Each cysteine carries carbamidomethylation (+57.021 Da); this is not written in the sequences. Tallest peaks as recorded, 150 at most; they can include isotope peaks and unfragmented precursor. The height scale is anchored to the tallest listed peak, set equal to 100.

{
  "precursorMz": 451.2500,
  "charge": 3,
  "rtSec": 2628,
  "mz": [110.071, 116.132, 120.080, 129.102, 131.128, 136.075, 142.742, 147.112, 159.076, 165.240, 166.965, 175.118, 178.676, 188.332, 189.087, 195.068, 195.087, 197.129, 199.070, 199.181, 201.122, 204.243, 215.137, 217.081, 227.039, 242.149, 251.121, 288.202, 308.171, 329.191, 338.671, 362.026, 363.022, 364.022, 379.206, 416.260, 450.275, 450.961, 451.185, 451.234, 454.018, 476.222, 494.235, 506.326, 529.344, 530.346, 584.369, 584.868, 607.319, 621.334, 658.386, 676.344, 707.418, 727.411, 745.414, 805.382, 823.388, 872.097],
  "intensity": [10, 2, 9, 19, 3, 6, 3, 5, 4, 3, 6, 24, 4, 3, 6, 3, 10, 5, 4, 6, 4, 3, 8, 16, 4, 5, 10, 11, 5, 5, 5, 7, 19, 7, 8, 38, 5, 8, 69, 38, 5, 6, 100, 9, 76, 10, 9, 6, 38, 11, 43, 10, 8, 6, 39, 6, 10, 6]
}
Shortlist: {"HGLADLSELQLR": 0.99}
Molecular formula: C58H98N18O19
Calculated mass: 1350.7256 Da
Mass error: +1.9 ppm
Matched intensity: 60%
Cleavages seen: 10 of 11
From protein: Probable E3 ubiquitin-protein ligase HERC1 (HERC1, Q15751)
Taxon: Homo sapiens
Neutral mass: 1350.728 Da
Explained peaks: 110.071 immonium H, 175.118 y1, 189.087 SE-CO internal, 195.087 b2, 199.070 SE-H2O internal, 201.122 LS internal, 217.081 SE internal, 242.149 LQ internal, 288.202 y2, 308.171 b3, 338.671 b7-H2O^2, 379.206 b4, 416.260 y3, 476.222 b5-H2O, 494.235 b5, 529.344 y4, 530.346 y4 isotope, 607.319 b6, 658.386 y5, 676.344 b7-H2O, 727.411 y6-H2O, 745.414 y6, 805.382 b8-H2O, 823.388 b8

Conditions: In terms of species, the sample is from Homo sapiens. Proteolytic enzyme: trypsin. Frag. method: HCD.